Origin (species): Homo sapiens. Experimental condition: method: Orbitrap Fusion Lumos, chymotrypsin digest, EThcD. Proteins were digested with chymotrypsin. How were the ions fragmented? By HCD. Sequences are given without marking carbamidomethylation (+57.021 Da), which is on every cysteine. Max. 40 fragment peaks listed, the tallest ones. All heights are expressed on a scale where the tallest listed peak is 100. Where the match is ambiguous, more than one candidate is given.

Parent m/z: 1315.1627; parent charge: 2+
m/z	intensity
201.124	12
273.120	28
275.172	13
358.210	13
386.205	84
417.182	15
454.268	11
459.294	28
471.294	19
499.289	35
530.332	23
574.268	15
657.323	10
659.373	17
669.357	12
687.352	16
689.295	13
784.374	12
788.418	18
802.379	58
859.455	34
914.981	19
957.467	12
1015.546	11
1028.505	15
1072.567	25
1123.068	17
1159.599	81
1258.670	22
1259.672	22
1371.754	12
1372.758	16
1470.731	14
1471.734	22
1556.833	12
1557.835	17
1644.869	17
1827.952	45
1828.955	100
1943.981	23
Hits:
* ISGQIGMDPSSGQLVSGGVAEEAKQAL - 99%
Explained intensity: 74% | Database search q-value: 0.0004 | Protein: 2-iminobutanoate/2-iminopropanoate deaminase (RIDA, P52758) | Taxon: Homo sapiens | Measured neutral mass: 2628.311 Da | Stretches of unproven order: I1-S2, G3-Q4, G6-M7, P9-S11, G12-Q13, G18-V19, K24-L27
Fragment ions:
ion	m/z
b4	386.205
y12	1159.599
b8	802.379
y19	1827.952
b5	499.289
y8	859.455
y4	459.294
internal SGQ	273.120
y11	1072.567
y5	530.332
y13 M+1	1259.672
y13	1258.670
b15 M+1	1471.734
a5	471.294
y7	788.418
y16 M+1	1557.835
y6	659.373
y14 M+1	1372.758
b7	687.352
internal IGMD	417.182
y21-H2O^2	1028.505
b15	1470.731
a4	358.210
y14	1371.754
b2	201.124
y16	1556.833
b8-H2O	784.374
y10	1015.546